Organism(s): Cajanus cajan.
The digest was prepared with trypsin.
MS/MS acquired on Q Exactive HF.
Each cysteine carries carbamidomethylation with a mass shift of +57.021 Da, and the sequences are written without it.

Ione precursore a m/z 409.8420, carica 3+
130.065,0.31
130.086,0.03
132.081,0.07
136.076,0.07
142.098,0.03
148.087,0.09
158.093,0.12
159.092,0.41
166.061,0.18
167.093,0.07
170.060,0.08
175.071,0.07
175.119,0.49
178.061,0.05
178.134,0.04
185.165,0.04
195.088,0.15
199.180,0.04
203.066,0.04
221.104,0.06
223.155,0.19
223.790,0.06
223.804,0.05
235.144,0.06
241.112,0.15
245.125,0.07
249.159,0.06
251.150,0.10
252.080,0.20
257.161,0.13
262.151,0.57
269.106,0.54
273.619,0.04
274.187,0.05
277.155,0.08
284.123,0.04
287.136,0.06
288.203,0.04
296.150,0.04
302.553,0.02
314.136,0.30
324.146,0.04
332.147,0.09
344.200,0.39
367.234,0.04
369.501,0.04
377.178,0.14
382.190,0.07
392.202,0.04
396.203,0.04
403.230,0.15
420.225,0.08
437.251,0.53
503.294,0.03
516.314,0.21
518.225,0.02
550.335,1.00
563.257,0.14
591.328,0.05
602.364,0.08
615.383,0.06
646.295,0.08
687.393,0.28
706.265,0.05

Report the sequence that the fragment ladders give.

The precursor ion (m/z 409.8420, charge 3+) has a neutral mass of 1226.504 Da.

We read the y series from the C-terminus, starting from water plus a proton (19.018):
y1 175.119: +156.101 = R
y2 262.151: +87.032 = S
y3 377.178: +115.027 = D
y4 563.257: +186.079 = W
Step from the last y ion to MH+: 664.25 = a gap, left open

We read the b series from the N-terminus, starting from a proton (1.007):
b2 195.088: +194.081 = a gap that may be G + H (this step gives no order)
b3 332.147: +137.059 = H
b4 518.225: +186.078 = W

b 518.225 plus y 563.257 differs from the neutral mass plus two protons by 147.04 = M(+15.99)

Sequence with mass gaps: {194.081}HWM(ox)WDSR.

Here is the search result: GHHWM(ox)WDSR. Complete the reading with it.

Gap 194.081 -> GH (194.080)
Calculated mass 1226.504 Da; observed 1226.504 Da.

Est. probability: 99%
Fragment annotation:
158.093 y1-NH3
159.092 imm. W
167.093 a2
175.119 y1
195.088 b2
245.125 y2-NH3
262.151 y2
273.619 y4-NH3^2+
314.136 b3-H2O
332.147 b3
377.178 y3
518.225 b4
563.257 y4
646.295 y5-CH4SO